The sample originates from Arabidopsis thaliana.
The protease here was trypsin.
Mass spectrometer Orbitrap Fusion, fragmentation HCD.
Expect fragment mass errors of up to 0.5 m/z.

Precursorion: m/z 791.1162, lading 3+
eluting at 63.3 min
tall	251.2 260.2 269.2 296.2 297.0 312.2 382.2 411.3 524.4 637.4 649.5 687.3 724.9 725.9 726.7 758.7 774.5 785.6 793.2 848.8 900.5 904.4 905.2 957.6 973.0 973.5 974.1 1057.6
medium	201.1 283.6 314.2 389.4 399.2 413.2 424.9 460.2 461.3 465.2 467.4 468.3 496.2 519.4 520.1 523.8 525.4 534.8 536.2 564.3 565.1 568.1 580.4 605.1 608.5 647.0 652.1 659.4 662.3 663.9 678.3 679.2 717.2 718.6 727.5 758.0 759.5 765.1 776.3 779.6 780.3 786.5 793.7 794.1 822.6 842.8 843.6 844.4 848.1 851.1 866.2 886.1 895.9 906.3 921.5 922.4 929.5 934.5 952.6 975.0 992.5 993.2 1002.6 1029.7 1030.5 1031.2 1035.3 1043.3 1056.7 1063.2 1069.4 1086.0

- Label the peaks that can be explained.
  201.1: b2; 260.2: y2; 296.2: b3-H2O; 314.2: b3; 389.4: y3; 460.2: y4; 519.4: b14³⁺; 564.3: b5; 649.5: y18³⁺ or a6; 652.1: b11²⁺; 659.4: b6-H2O; 848.1: y16²⁺; 921.5: b8; 973.5: y18²⁺; 1029.7: y19²⁺; 1056.7: b20²⁺; 1086.0: y20²⁺

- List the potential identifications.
  VTLIHLEDQPRPGVSGVIAELK [very high, 98%]

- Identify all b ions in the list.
  b2, b3, b5, b8, b11, b14 and b20.